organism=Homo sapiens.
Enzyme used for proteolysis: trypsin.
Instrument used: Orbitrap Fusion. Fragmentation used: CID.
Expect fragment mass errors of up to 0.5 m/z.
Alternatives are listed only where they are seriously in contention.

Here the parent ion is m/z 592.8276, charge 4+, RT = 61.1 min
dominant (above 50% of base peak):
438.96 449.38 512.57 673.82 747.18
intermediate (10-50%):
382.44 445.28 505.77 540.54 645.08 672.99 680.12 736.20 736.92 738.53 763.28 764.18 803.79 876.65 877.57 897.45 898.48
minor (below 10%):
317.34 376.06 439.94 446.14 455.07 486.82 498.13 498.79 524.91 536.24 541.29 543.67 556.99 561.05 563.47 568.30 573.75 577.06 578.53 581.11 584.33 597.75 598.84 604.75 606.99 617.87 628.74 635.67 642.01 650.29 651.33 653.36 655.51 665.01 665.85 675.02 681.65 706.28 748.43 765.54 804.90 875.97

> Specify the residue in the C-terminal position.
That is arginine (R).

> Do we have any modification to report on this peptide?
Yes, it is modified: a TMT 6/10/11-plex tag on the N-terminus.

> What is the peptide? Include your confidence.
* (+229.16)-VSYALLFGDYLPQNIQAAR (prob. 0.99)

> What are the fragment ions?
y13++ 747.18
b7++ 512.57
y12++ 673.82
b6++ 438.96
y8++ 449.38
b10++ 680.12
y9++ 505.77
b5+ 763.28
y11++ 645.08
b6+ 876.65
y4+ 445.28
y8+ 897.45
b5++ 382.44
y14++ 803.79
y4+ M+1 446.14
b4+ 650.29
y3+ 317.34

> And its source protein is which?
Protein sel-1 homolog 1 (SEL1L, Q9UBV2), residues 225 to 243.

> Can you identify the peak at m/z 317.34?
The peak at m/z 317.34 is y3+: the last 3 residues (AAR), charge 1+.